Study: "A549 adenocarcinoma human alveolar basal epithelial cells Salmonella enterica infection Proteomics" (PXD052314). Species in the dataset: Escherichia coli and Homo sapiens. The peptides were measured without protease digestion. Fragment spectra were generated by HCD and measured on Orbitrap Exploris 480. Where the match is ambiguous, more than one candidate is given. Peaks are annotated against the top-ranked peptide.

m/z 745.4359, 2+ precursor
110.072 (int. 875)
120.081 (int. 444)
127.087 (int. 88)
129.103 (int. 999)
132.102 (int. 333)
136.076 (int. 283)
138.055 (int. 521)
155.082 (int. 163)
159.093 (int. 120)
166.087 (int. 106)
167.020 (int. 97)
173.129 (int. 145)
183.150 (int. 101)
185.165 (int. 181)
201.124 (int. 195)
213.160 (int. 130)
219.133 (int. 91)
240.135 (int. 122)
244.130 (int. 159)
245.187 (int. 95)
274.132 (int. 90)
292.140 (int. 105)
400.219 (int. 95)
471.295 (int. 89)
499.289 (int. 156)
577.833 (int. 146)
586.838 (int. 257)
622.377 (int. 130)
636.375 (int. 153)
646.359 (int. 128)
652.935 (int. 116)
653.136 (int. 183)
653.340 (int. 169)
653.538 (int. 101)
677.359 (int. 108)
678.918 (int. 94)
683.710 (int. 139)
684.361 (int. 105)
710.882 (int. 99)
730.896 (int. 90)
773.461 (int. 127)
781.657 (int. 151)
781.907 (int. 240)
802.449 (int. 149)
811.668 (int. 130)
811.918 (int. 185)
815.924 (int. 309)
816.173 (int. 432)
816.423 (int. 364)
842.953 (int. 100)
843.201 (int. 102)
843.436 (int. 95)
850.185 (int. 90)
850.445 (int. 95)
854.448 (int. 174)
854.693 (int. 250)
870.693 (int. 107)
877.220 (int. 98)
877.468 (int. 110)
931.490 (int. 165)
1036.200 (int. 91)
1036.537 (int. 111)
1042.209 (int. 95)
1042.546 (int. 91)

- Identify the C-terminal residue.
  Residue: serine (S).

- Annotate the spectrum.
  Imm-F (120.081), y2-18 (201.124), y2 (219.133), b2 (244.130), b4 (400.219), a5 (471.295), b5 (499.289), b11-18^2 (577.833), b11^2 (586.838), b12^2 (636.375), b6 (646.359), b8 (802.449), b9 (931.490)

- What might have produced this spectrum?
    KDGVVFGVEKLVLS | very high, 99%

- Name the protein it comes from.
  Proteasome subunit alpha type-3 (PSMA3, P25788, Homo sapiens), residues 43 to 56.

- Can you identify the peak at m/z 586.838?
  m/z 586.838 represents b11^2, namely the first 11 residues (KDGVVFGVEKL), charge 2+.